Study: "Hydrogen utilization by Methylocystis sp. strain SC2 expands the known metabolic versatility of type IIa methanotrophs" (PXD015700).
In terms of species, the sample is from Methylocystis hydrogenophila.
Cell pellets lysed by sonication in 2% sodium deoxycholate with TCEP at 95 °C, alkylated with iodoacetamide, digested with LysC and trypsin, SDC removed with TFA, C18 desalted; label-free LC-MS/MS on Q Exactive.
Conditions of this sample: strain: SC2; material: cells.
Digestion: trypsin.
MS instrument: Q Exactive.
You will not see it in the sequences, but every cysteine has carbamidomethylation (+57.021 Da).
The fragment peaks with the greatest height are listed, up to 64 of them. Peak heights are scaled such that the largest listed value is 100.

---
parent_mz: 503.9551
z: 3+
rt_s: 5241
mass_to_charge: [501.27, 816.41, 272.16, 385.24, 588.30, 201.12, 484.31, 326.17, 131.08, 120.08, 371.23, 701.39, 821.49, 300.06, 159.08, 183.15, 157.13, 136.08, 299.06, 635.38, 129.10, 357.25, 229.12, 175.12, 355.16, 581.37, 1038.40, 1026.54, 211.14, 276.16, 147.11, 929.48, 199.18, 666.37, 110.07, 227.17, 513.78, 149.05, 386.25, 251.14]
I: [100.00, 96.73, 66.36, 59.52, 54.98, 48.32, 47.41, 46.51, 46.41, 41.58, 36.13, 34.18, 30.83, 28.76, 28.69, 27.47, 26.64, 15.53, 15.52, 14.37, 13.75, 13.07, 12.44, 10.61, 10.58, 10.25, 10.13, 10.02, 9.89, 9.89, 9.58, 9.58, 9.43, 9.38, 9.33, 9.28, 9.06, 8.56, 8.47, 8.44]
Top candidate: SALIVPIDLSPQEK (prob. 99%)
PTMs: none
Formula: C68H116N16O22
Bond coverage: 11 of 13
Fragment assignments:
129.10,y1-H2O
131.08,a2
147.11,y1
159.08,b2
183.15,int. PI-CO
199.18,int. LI-CO
201.12,int. LS
211.14,int. PI
227.17,int. LI
229.12,int. ID
251.14,y4++
272.16,b3
276.16,y2
326.17,int. PID
355.16,int. PQE
357.25,a4
385.24,b4
484.31,b5
501.27,y4
513.78,y9++
581.37,b6
588.30,y5
701.39,y6
816.41,y7
1026.54,y9